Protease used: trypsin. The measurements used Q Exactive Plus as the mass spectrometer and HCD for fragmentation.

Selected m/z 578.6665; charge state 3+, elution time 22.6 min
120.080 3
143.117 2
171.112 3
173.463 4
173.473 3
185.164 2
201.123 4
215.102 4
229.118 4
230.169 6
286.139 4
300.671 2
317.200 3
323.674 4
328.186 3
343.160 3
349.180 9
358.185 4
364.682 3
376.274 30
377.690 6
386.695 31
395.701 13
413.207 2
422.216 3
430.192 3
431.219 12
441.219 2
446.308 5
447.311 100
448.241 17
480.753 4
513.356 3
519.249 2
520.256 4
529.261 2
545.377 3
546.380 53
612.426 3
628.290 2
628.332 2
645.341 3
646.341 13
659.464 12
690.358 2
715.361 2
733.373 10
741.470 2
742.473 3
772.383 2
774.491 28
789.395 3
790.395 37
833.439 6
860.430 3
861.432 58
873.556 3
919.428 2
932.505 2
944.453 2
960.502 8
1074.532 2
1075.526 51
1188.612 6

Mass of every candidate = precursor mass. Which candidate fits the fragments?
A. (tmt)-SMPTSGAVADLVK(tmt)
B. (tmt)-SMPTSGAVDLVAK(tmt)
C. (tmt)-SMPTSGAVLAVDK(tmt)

B ((tmt)-SMPTSGAVDLVAK(tmt)). Matched b and y ions by option: 10 for A, 15 for B and 10 for C.

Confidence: almost certain
Annotated peaks: int. AV-CO 143.12; int. AV 171.11; int. DL-CO 201.12; int. VD 215.10; int. DL 229.12; tag ion 230.17; int. PTS 286.14; b1 317.20; int. VDL 328.19; int. PTSG 343.16; y1 376.27; y2 447.31; b2 448.24; y3 546.38; b4-H2O 628.33; b4 646.34; y4 659.46; b5-H2O 715.36; b5 733.37; b6-H2O 772.38; y5 774.49; b6 790.40; a7 833.44; b7 861.43; y6 873.56; a8 932.51; b8 960.50; b9 1075.53; b10 1188.61